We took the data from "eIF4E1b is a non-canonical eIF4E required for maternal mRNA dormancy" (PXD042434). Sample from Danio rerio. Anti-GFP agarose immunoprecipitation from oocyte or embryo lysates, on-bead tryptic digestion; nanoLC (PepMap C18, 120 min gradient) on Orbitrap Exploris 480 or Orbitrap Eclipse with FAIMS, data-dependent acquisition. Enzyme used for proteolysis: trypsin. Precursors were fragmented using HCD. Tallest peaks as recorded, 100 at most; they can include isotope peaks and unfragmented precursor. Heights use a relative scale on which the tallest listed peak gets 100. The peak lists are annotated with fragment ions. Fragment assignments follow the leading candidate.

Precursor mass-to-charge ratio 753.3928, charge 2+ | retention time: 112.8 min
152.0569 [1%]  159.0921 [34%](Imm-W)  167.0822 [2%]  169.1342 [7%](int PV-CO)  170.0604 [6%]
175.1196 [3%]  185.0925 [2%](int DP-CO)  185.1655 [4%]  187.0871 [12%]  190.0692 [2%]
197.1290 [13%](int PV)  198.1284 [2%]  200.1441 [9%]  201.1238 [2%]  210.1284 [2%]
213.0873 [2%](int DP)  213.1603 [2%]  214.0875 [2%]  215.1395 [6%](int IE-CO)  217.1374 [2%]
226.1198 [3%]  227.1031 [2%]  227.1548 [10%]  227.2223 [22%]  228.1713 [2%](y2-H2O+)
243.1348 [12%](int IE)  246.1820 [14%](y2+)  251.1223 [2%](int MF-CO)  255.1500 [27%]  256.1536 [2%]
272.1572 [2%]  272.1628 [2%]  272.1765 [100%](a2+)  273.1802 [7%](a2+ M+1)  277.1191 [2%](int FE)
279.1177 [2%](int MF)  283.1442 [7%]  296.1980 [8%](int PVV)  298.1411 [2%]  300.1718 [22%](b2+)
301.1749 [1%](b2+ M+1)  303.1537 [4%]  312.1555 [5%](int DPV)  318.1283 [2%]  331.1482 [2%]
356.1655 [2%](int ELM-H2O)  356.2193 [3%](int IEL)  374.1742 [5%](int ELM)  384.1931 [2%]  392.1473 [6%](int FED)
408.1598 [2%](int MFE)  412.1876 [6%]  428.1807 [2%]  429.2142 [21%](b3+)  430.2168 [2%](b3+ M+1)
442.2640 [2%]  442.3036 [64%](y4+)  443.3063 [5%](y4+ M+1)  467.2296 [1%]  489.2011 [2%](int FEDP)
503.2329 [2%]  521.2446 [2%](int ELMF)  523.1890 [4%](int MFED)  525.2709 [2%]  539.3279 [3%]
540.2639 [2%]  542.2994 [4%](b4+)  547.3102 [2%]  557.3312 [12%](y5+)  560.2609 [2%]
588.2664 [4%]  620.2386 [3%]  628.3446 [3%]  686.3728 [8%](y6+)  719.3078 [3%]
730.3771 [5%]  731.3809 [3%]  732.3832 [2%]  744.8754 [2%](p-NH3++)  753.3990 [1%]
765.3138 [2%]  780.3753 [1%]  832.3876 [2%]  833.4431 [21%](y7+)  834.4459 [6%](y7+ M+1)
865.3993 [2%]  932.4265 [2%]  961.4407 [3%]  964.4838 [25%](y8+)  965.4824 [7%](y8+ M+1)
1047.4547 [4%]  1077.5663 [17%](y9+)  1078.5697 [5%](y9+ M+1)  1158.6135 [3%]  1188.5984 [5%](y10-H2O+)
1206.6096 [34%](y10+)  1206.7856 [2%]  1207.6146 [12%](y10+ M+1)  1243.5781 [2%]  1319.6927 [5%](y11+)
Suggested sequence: WIELMFEDPVVK [99%]
Modifications: none | Formula: C72H108N14O19S | Calculated mass: 1504.7636 Da | Error: +5.0 ppm | Share of listed intensity explained: 72% | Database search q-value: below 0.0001 | Taxon: Danio rerio | Measured neutral mass: 1504.771 Da